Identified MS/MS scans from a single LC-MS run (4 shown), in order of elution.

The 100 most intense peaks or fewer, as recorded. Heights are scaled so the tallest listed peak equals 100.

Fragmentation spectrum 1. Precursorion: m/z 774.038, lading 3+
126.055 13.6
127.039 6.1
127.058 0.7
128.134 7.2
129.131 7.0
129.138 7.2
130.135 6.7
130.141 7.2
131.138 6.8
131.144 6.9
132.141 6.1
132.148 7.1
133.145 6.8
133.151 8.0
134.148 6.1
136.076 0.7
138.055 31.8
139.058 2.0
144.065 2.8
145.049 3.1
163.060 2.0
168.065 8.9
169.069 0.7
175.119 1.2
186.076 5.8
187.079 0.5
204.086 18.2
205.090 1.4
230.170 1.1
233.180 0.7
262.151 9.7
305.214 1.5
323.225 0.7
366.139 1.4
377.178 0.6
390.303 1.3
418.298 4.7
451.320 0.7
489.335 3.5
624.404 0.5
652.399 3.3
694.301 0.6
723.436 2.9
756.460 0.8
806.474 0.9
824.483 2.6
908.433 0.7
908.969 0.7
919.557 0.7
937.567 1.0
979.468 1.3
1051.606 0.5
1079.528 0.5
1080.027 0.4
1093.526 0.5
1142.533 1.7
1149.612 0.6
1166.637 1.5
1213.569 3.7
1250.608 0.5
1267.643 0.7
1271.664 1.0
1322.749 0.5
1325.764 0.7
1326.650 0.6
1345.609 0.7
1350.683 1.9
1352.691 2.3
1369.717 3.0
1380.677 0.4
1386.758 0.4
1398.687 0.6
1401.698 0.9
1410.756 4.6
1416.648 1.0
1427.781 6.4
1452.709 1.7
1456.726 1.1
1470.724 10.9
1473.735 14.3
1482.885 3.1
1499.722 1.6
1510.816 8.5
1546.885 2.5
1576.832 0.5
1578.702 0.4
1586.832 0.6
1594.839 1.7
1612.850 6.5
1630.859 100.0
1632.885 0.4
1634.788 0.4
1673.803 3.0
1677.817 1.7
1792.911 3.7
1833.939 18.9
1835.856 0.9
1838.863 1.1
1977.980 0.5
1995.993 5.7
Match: [+304.2071]-LAYATIN[+892.3172]DSR
Reliability: strong, 90%
Lower-ranked matches: none close
Matched intensity: 71%
Backbone bonds with an ion: 7 of 9
Order not shown by the fragments: I6-D8
Explained peaks: {"128.134": "tag reporter", "129.131": "tag reporter", "129.138": "tag reporter", "130.135": "tag reporter", "130.141": "tag reporter", "131.138": "tag reporter", "131.144": "tag reporter", "132.141": "tag reporter", "132.148": "tag reporter", "133.145": "tag reporter", "133.151": "tag reporter", "134.148": "tag reporter", "138.055": "oxonium HexNAc fragment", "139.058": "oxonium HexNAc fragment isotope", "144.065": "oxonium HexNAc fragment", "168.065": "oxonium HexNAc-2H2O", "169.069": "oxonium HexNAc-2H2O isotope", "175.119": "y_1", "186.076": "oxonium HexNAc-H2O", "187.079": "oxonium HexNAc-H2O isotope", "204.086": "oxonium HexNAc", "205.090": "oxonium HexNAc isotope", "262.151": "y_2", "305.214": "tag ion", "366.139": "oxonium HexHexNAc", "390.303": "a_1", "418.298": "b_1", "489.335": "b_2", "652.399": "b_3", "723.436": "b_4", "824.483": "b_5", "1166.637": "b_8", "1427.781": "Y0", "1630.859": "Y1", "1833.939": "Y2", "1995.993": "Y3"}

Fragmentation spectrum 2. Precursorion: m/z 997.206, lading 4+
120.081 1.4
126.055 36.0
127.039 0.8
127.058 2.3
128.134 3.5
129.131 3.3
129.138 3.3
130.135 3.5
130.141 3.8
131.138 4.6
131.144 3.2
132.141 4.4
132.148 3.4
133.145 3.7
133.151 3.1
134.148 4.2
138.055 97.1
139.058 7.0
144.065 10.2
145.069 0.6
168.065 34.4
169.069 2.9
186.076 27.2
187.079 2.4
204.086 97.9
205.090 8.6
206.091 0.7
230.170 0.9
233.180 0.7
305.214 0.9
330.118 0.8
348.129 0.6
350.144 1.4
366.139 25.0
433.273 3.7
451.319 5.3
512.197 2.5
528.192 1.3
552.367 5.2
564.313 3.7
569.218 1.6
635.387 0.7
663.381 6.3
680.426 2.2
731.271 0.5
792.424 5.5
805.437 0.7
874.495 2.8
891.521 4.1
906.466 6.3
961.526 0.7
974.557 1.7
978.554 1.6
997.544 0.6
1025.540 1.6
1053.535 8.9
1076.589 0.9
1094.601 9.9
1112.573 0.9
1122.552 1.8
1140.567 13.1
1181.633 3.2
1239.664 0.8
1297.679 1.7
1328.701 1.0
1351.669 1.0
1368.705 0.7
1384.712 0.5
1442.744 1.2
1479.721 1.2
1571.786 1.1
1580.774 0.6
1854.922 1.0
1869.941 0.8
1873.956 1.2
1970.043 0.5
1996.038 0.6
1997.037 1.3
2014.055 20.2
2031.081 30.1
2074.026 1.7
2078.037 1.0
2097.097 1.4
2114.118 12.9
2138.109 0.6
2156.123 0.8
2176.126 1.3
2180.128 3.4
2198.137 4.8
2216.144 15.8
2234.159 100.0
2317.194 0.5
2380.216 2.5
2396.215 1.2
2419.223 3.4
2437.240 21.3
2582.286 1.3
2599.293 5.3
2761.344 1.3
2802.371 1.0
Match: [+304.2071]-QMVENFSPNQTK[+304.2071] with an N-glycan of about 1955 Da, composition not settled
Reliability: strong, 90%
Lower-ranked matches: none close
Explained peaks: {"120.081": "immonium F", "128.134": "tag reporter", "129.131": "tag reporter", "129.138": "tag reporter", "130.135": "tag reporter", "130.141": "tag reporter", "131.138": "tag reporter", "131.144": "tag reporter", "132.141": "tag reporter", "132.148": "tag reporter", "133.145": "tag reporter", "133.151": "tag reporter", "134.148": "tag reporter", "138.055": "oxonium HexNAc fragment", "139.058": "oxonium HexNAc fragment isotope", "144.065": "oxonium HexNAc fragment", "145.069": "oxonium HexNAc fragment isotope", "168.065": "oxonium HexNAc-2H2O", "169.069": "oxonium HexNAc-2H2O isotope", "186.076": "oxonium HexNAc-H2O", "187.079": "oxonium HexNAc-H2O isotope", "204.086": "oxonium HexNAc", "205.090": "oxonium HexNAc isotope", "206.091": "oxonium HexNAc 2nd isotope", "305.214": "tag ion", "366.139": "oxonium HexHexNAc", "433.273": "b_1", "451.319": "y_1", "528.192": "oxonium Hex2HexNAc", "552.367": "y_2", "564.313": "b_2", "663.381": "b_3", "680.426": "y_3", "792.424": "b_4", "874.495": "y_5-NH3", "891.521": "y_5", "906.466": "b_5", "978.554": "y_6", "1025.540": "a_6", "1053.535": "b_6", "1112.573": "a_7", "1122.552": "b_7-H2O", "1140.567": "b_7", "1479.721": "b_10", "2031.081": "Y0", "2234.159": "Y1", "2437.240": "Y2", "2599.293": "Y3", "2761.344": "Y4"}

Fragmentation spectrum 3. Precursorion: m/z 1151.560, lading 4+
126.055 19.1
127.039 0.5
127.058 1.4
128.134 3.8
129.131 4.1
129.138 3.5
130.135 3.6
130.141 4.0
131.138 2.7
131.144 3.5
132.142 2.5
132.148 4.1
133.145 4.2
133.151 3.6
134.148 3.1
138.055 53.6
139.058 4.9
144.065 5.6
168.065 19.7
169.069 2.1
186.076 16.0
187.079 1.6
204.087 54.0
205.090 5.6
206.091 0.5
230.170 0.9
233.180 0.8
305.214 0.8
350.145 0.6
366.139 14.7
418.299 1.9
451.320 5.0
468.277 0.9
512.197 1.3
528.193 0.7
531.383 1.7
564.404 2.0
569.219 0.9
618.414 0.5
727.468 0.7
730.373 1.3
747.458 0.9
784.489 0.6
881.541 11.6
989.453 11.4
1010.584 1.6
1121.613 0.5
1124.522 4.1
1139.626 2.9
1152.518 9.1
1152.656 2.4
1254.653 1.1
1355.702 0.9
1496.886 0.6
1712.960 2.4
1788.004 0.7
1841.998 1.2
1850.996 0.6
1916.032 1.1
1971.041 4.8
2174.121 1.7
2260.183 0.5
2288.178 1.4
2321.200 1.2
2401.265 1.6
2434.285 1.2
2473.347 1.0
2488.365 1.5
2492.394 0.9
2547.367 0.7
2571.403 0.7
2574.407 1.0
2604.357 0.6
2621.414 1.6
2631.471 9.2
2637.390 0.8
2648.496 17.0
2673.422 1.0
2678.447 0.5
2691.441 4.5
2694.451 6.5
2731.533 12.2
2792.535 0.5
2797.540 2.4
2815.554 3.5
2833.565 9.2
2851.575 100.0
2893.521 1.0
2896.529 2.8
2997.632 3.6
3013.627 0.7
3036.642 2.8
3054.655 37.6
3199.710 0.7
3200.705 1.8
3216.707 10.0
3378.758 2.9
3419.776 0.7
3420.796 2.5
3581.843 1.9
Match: [+304.2071]-IISENK[+304.2071]TDEEPGYIK[+304.2071] carrying about 1955 Da of N-glycan of unsettled composition
Reliability: strong, 90%
Lower-ranked matches: none close
Explained peaks: {"128.134": "tag reporter", "129.131": "tag reporter", "129.138": "tag reporter", "130.135": "tag reporter", "130.141": "tag reporter", "131.138": "tag reporter", "131.144": "tag reporter", "132.142": "tag reporter", "132.148": "tag reporter", "133.145": "tag reporter", "133.151": "tag reporter", "134.148": "tag reporter", "138.055": "oxonium HexNAc fragment", "139.058": "oxonium HexNAc fragment isotope", "144.065": "oxonium HexNAc fragment", "168.065": "oxonium HexNAc-2H2O", "169.069": "oxonium HexNAc-2H2O isotope", "186.076": "oxonium HexNAc-H2O", "187.079": "oxonium HexNAc-H2O isotope", "204.087": "oxonium HexNAc", "205.090": "oxonium HexNAc isotope", "206.091": "oxonium HexNAc 2nd isotope", "305.214": "tag ion", "366.139": "oxonium HexHexNAc", "418.299": "b_1", "451.320": "y_1", "531.383": "b_2", "564.404": "y_2", "881.541": "y_5", "1010.584": "y_6", "1139.626": "y_7", "1254.653": "y_8", "2648.496": "Y0", "2851.575": "Y1", "3054.655": "Y2", "3216.707": "Y3", "3378.758": "Y4"}

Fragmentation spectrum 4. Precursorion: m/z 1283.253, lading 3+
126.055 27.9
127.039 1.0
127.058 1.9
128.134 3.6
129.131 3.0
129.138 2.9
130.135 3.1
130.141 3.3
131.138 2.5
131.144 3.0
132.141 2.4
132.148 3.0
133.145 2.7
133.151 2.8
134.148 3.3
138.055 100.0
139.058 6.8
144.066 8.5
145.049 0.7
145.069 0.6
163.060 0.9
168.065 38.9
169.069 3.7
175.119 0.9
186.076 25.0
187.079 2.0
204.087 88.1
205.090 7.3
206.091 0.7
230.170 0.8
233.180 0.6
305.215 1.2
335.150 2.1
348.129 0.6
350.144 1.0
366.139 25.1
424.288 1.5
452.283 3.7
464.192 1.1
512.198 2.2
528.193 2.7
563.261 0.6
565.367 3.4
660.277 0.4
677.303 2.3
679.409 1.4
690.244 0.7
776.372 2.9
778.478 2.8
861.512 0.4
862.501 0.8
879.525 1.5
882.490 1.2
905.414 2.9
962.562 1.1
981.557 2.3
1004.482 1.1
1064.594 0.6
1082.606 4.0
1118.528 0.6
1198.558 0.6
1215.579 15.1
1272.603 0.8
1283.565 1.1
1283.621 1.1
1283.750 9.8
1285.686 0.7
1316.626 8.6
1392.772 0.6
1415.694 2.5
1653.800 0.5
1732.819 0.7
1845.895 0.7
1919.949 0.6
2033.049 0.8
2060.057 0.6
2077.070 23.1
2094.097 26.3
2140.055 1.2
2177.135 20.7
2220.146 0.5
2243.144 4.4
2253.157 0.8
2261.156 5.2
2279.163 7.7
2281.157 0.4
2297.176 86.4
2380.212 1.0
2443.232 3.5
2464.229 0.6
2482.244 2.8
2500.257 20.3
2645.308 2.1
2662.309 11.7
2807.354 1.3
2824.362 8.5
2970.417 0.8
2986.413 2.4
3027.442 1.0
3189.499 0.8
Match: [+304.2071]-FLNVTPNVEVNVEC[+57.0215]R plus an N-glycan near 1753 Da; its composition is open, taking the precursor as the M+1 isotope peak
Reliability: strong, 90%
Lower-ranked matches: none close
Explained peaks: {"128.134": "tag reporter", "129.131": "tag reporter", "129.138": "tag reporter", "130.135": "tag reporter", "130.141": "tag reporter", "131.138": "tag reporter", "131.144": "tag reporter", "132.141": "tag reporter", "132.148": "tag reporter", "133.145": "tag reporter", "133.151": "tag reporter", "134.148": "tag reporter", "138.055": "oxonium HexNAc fragment", "139.058": "oxonium HexNAc fragment isotope", "144.066": "oxonium HexNAc fragment", "145.069": "oxonium HexNAc fragment isotope", "168.065": "oxonium HexNAc-2H2O", "169.069": "oxonium HexNAc-2H2O isotope", "186.076": "oxonium HexNAc-H2O", "187.079": "oxonium HexNAc-H2O isotope", "204.087": "oxonium HexNAc", "205.090": "oxonium HexNAc isotope", "206.091": "oxonium HexNAc 2nd isotope", "305.215": "tag ion", "335.150": "y_2", "366.139": "oxonium HexHexNAc", "424.288": "a_1", "452.283": "b_1", "464.192": "y_3", "512.198": "oxonium HexHexNAcFuc", "528.193": "oxonium Hex2HexNAc", "565.367": "b_2", "677.303": "y_5", "679.409": "b_3", "776.372": "y_6", "778.478": "b_4", "879.525": "b_5", "905.414": "y_7", "1004.482": "y_8", "1215.579": "y_10", "1316.626": "y_11", "1415.694": "y_12", "2094.097": "Y0", "2297.176": "Y1", "2443.232": "Y1+Fuc", "2500.257": "Y2", "2662.309": "Y3", "2824.362": "Y4", "2986.413": "Y5"}

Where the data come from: The sample was obtained from Rattus norvegicus. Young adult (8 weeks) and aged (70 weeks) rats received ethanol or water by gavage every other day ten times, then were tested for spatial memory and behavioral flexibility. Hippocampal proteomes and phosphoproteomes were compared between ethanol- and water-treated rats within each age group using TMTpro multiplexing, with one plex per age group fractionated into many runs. Experimental condition: material: hippocampus; time: aged (70 weeks old at start); tmt mix: ethanol gavage and water gavage rats; fraction: 1. Proteins were digested with trypsin. Instrument = Q Exactive HF.